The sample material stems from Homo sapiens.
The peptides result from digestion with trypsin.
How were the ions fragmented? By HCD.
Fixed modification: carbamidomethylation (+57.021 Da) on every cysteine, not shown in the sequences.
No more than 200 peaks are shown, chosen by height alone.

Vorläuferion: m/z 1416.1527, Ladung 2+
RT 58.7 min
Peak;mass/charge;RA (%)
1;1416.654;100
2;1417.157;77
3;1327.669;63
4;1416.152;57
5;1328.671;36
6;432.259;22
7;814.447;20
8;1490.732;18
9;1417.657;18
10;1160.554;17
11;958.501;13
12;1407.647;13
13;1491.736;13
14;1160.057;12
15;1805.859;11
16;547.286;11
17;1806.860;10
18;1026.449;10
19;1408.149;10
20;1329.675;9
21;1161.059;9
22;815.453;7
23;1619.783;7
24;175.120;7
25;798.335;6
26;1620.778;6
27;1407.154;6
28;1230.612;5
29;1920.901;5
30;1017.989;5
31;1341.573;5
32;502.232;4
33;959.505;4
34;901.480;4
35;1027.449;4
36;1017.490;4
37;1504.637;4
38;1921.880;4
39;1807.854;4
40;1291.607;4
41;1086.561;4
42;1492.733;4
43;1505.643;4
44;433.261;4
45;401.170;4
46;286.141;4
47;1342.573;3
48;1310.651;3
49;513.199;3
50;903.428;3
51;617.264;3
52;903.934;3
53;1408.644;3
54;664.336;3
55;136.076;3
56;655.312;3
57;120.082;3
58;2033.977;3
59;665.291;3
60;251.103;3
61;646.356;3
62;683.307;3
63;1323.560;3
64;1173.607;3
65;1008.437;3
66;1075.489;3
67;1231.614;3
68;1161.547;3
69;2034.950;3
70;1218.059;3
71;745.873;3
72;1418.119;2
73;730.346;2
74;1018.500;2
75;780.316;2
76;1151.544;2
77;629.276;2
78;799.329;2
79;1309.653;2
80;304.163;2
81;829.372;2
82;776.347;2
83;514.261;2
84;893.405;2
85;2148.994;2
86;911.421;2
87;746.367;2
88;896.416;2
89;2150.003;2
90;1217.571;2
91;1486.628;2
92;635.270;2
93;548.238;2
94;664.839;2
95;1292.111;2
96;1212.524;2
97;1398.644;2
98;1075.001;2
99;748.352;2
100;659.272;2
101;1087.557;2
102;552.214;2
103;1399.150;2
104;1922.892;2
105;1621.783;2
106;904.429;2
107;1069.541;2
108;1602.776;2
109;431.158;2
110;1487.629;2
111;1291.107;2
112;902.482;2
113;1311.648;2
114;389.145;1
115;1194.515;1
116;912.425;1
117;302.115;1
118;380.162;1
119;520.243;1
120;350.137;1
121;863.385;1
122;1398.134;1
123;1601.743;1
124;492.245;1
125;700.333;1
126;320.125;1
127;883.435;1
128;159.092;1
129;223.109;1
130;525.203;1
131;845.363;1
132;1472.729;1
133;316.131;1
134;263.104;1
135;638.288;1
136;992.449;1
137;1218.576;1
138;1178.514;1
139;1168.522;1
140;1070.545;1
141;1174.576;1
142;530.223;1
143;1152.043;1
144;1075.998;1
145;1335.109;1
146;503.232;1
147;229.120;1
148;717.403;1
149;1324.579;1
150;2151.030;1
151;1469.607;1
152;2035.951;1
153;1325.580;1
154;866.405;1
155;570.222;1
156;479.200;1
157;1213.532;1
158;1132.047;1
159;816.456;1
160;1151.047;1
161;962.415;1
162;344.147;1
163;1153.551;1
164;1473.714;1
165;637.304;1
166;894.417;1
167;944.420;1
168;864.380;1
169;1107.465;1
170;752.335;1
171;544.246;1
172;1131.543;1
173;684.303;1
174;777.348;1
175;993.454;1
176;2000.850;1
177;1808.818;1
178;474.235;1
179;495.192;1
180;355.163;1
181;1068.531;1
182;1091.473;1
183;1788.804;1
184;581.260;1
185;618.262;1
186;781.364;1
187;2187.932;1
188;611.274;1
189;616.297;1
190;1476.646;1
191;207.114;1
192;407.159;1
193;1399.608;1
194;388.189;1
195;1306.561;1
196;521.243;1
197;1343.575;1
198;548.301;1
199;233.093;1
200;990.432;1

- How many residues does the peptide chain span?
  Its length is 25 residues.

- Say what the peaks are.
  175.120 y1; 304.163 y2; 432.259 y3; 547.286 y4; 646.356 y5; 814.447 y7; 901.480 y8; 958.501 y9; 1086.561 y10; 1230.612 y12; 1327.669 y13; 664.336 y13²⁺; 1490.732 y14; 745.873 y14²⁺; 1619.783 y15; 1805.859 y16; 903.428 y16²⁺; 1920.901 y17; 2033.977 y18; 1017.490 y18²⁺; 2148.994 y19; 1075.001 y19²⁺; 1131.543 y20²⁺; 1160.057 y21²⁺; 1217.571 y22²⁺; 1291.107 y23²⁺; 251.103 b2; 513.199 b4; 570.222 b5; 683.307 b6; 798.335 b7; 911.421 b8; 1026.449 b9; 1212.524 b10; 1341.573 b11; 1504.637 b12; 1069.541 y10-NH3; 1309.653 y13-H2O; 1310.651 y13-NH3; 1472.729 y14-H2O; 1473.714 y14-NH3; 1151.047 y21-H2O²⁺; 1151.544 y21-NH3²⁺; 233.093 b2-H2O; 380.162 b3-H2O; 495.192 b4-H2O; 552.214 b5-H2O; 665.291 b6-H2O; 893.405 b8-H2O; 1008.437 b9-H2O; 1194.515 b10-H2O; 1323.560 b11-H2O; 1486.628 b12-H2O; 223.109 a2; 655.312 a6; 1476.646 a12; 1407.154 parent-H2O²⁺; 1407.647 parent-NH3²⁺; 1416.152 parent²⁺; 229.120 internal LD; 263.104 internal FD; 286.141 internal DGL; 302.115 internal DW; 316.131 internal WE; 320.125 internal FDG; 344.147 internal DLD; 350.137 internal SFD; 401.170 internal DGLD; 407.159 internal SFDG; 431.158 internal DWE; 544.246 internal LDWE; 120.082 imm. F; 136.076 imm. Y; 159.092 imm. W; 433.261 y3 13C; 664.839 y13²⁺ 13C; 815.453 y7 13C; 816.456 y7 13C2; 902.482 y8 13C; 903.934 y16²⁺ 13C; 904.429 y16²⁺ 13C2; 912.425 b8 13C; 959.505 y9 13C; 1017.989 y18²⁺ 13C; 1027.449 b9 13C; 1070.545 y10-NH3 13C; 1087.557 y10 13C; 1132.047 y20²⁺ 13C; 1152.043 y21-NH3²⁺ 13C; 1160.554 y21²⁺ 13C; 1161.059 y21²⁺ 13C2; 1213.532 b10 13C; 1231.614 y12 13C; 1291.607 y23²⁺ 13C; 1292.111 y23²⁺ 13C2; 1311.648 y13-NH3 13C; 1328.671 y13 13C; 1329.675 y13 13C2; 1342.573 b11 13C; 1343.575 b11 13C2; 1408.149 parent-NH3²⁺ 13C; 1408.644 parent-NH3²⁺ 13C2; 1416.654 parent²⁺ 13C; 1417.157 parent²⁺ 13C2; 1417.657 parent²⁺ 13C3; 1487.629 b12-H2O 13C; 1491.736 y14 13C; 1492.733 y14 13C2; 1505.643 b12 13C; 1620.778 y15 13C; 1621.783 y15 13C2; 1806.860 y16 13C; 1807.854 y16 13C2; 2150.003 y19 13C

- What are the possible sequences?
  YSFDGLDLDWEYPGSQGSPAVDKER (99%)